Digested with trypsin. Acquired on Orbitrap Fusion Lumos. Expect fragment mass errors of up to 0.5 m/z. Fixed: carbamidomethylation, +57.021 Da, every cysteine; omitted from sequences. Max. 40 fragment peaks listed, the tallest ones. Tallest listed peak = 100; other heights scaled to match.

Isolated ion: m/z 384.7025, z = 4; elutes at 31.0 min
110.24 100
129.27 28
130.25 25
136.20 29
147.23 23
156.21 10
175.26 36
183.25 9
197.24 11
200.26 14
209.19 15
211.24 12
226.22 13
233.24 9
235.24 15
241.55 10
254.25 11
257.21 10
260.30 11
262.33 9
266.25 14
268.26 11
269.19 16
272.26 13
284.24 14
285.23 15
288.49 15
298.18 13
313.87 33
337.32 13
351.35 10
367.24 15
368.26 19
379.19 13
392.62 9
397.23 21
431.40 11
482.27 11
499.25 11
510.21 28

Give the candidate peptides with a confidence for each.
#1 KPHAGNSHYLFHK - probable

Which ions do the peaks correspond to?
m/z 110.24: imm. H
m/z 136.20: imm. Y
m/z 147.23: y1
m/z 226.22: b2
m/z 266.25: y2-H2O
m/z 284.24: y2
m/z 431.40: y3

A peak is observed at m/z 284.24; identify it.
Peak m/z 284.24 -> y2: the last 2 residues (HK), charge 1+.

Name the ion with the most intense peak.
m/z 110.24: imm. H, the immonium ion of histidine.

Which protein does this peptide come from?
Nucleotide pyrophosphohydrolase (SPN3US_0235, G5DEX8), residues 185 to 197.